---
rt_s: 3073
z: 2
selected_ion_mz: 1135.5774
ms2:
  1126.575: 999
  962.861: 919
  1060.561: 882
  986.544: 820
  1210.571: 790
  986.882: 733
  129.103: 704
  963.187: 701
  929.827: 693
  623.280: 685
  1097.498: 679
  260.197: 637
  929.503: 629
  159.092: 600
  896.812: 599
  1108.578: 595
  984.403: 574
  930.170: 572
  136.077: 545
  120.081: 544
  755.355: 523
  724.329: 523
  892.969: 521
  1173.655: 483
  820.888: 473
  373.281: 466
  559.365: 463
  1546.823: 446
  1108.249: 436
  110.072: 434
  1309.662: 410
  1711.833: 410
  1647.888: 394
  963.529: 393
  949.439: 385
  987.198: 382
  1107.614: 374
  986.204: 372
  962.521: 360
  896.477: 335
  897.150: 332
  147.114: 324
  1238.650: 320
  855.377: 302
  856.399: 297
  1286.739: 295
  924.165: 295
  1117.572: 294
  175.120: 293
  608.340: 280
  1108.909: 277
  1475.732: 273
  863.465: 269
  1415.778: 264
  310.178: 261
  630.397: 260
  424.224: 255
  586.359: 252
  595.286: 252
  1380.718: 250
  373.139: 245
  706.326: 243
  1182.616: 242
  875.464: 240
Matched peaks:
y1 +K: 147.114
y2 +L: 260.197
y3 +I: 373.281
y4 +W: 559.365
y5 +A: 630.397
y9: 1060.561
y10 +L: 1173.655
y11 +L: 1286.739
y12 +E: 1415.778
y13 +M: 1546.823
y14 +T: 1647.888
y15^2+ +H: 892.969
b4: 373.139
b6 +LH: 623.280
b7 +T: 724.329
b8 +M: 855.377
b9 +E: 984.403
b10 +L: 1097.498
b11 +L: 1210.571
b14^2+ +GQN: 755.355
b15^2+ +M: 820.888
b16^2+ +A: 856.399
b17^2+ +W: 949.439
y1-18: 129.103
b7-18: 706.326
a6: 595.286
precursor-18^2+: 1126.575
imm(H): 110.072
imm(W): 159.092
Rank 1: DAEGLHTMELLGQNMAWILK
Match confidence: medium
Other possibilities: DAEGLHTMELLGQNMAWLLK (very low)

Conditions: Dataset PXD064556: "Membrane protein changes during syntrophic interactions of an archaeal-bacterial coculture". Species in the dataset: Nitratidesulfovibrio vulgaris str. Hildenborough and Methanococcus maripaludis S2. Sample details: material: whole cells; medium: CCMA medium, anaerobic, 37 °C; time: stationary phase. Protein digestion was performed with trypsin. Acquisition: HCD on Orbitrap Exploris 480.